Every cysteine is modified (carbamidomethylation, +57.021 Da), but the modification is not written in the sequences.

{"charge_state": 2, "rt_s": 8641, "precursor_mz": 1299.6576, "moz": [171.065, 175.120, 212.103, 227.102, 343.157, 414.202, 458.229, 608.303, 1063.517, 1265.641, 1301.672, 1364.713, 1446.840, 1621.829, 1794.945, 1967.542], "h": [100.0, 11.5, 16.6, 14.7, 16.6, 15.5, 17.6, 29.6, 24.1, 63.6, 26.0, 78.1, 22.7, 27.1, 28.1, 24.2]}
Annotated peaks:
m/z 608.303: y5
m/z 1265.641: y12
m/z 1364.713: y13
m/z 1621.829: y16
m/z 414.202: b5
Putative peptide: GADLGVEYTAGSIVTTGALDVLNM[Oxidation]SK
Certainty: 60%

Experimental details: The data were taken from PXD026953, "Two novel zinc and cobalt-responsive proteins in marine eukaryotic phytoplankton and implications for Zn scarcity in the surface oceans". Peptides were generated by digestion with trypsin. Instrument of acquisition: Q Exactive.